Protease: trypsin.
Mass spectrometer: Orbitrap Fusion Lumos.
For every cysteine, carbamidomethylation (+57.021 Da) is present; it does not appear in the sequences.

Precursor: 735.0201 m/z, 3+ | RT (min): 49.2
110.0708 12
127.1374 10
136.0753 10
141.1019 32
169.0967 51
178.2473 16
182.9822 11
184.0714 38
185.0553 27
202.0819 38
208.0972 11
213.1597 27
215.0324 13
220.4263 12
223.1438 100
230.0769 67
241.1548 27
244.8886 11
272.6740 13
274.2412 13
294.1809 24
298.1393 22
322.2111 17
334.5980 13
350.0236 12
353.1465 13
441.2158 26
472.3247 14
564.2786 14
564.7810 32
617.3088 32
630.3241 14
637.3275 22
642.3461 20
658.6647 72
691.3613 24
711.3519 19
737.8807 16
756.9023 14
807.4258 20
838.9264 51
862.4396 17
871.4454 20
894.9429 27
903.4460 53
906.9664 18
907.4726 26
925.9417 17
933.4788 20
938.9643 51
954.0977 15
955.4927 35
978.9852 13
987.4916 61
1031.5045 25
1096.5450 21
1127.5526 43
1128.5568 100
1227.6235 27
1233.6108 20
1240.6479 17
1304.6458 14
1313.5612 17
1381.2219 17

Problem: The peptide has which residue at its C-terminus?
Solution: Residue: lysine (K).

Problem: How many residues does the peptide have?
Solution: 19 amino acid residues.

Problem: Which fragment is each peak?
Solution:
y_2+: 294.18
y_3+: 441.22
y_5+: 691.36
y_7+: 933.48
y_8+: 1096.55
y_9+: 1233.61
y_9++: 617.31
y_10+: 1304.65
y_12++: 737.88
y_14++: 838.93
y_15++: 903.45
y_16++: 938.96
y_17++: 987.49
y_17+++: 658.66
b_2+: 230.08
y_10-CH4SO+: 1240.65
y_15-CH4SO++: 871.45
y_15-NH3++: 894.94
y_16-CH4SO++: 906.97
y_17-CH4SO++: 955.49
y_17-NH3++: 978.99
a_2+: 202.08
internal PAE: 298.14
immonium H: 110.07
immonium Y: 136.08
y_16-CH4SO++ isotope: 907.47

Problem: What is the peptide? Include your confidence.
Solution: NDPAETTGLAHYLEHIM(+15.99)FK
Estimated probability: 99%